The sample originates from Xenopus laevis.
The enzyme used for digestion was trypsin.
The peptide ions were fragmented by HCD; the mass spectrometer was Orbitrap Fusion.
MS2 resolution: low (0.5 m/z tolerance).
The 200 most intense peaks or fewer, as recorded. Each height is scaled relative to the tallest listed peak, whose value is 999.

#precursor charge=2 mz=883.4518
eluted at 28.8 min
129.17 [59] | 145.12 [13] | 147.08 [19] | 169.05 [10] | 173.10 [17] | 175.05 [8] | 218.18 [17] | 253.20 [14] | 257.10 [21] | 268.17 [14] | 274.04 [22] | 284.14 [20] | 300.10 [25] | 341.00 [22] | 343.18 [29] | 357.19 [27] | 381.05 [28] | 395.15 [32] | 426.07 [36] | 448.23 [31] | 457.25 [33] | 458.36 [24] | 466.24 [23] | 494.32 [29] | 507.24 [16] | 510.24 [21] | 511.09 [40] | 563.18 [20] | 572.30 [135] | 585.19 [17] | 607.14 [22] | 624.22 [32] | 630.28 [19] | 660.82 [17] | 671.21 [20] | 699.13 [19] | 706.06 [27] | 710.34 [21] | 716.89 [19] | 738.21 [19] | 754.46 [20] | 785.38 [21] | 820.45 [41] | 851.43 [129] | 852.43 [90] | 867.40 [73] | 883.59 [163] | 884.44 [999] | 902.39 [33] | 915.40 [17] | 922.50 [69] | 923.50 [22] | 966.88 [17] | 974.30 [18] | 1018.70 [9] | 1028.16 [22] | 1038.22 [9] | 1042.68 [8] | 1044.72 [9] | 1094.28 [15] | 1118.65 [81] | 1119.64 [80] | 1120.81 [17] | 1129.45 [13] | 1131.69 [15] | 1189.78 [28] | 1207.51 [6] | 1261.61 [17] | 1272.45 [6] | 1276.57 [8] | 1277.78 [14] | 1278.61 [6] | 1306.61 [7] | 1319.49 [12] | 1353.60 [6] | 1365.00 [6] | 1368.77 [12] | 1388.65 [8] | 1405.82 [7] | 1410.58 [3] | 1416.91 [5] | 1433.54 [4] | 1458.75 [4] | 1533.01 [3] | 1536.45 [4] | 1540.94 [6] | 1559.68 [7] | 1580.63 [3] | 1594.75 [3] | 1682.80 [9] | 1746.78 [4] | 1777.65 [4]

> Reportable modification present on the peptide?
None to report.

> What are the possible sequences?
TATSESAPVAPPAEPAAAK
Assignment confidence: 0.99

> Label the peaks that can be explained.
129.17 is y1-H2O, 145.12 is a2, 147.08 is y1, 173.10 is b2, 218.18 is y2, 257.10 is b3-NH3, 274.04 is b3, 457.25 is y5, 630.28 is b7-H2O, 754.46 is y8, 851.43 is y9, 852.43 is y9 isotope, 915.40 is b10, 922.50 is y10, 923.50 is y10 isotope, 1118.65 is y12, 1189.78 is y13, 1276.57 is y14, 1405.82 is y15

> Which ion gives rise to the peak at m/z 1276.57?
m/z 1276.57 is identified as y14, representing the last 14 residues (SAPVAPPAEPAAAK), charge 1+.

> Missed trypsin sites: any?
Zero.

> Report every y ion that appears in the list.
y1, y2, y5, y8, y9, y10, y12, y13, y14 and y15.